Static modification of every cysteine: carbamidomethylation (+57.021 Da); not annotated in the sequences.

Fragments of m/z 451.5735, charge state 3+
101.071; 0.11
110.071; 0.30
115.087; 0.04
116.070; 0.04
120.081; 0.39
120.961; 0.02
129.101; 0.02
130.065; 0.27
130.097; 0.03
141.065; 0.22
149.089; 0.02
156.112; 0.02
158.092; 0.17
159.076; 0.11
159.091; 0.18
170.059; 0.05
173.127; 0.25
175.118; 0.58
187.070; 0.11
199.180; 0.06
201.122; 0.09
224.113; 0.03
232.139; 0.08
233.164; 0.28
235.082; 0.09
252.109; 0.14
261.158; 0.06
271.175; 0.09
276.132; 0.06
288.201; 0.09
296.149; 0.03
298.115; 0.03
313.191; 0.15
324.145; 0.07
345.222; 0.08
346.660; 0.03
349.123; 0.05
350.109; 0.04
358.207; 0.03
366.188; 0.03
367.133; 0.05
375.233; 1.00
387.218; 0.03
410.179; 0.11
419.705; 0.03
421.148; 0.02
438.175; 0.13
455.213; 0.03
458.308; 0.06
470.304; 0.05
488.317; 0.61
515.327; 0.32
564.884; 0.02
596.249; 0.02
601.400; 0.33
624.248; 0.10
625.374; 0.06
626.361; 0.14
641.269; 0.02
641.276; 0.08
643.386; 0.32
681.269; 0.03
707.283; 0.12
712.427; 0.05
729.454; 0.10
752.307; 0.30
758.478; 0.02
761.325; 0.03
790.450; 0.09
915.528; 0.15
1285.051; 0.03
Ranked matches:
- ADNHWQLISLR 99%
PTMs: none | Formula: C60H93N19O17 | Calculated mass: 1351.6997 Da | Bonds covered: 8 of 10 | Neutral mass: 1351.699 Da | Stretches of unproven order: A1-D2, N3-H4
Marked peaks:
175.118 y1
288.201 y2
375.233 y3
488.317 y4
601.400 y5
729.454 y6
915.528 y7
187.070 b2
438.175 b4
624.248 b5
752.307 b6
158.092 y1-NH3
271.175 y2-NH3
358.207 y3-NH3
470.304 y4-H2O
712.427 y6-NH3
421.148 b4-NH3
159.076 a2
410.179 a4
173.127 IS-CO internal
201.122 IS internal
224.113 NH-CO internal
252.109 NH internal
296.149 HW-CO internal
324.145 HW internal
367.133 DNH internal
101.071 Q immonium
110.071 H immonium
159.091 W immonium

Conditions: The sample was digested using trypsin. The mass spectrometer was Q Exactive. Peaks come from MaxQuant's processed lists, in which most multiply charged fragments are given as 1+.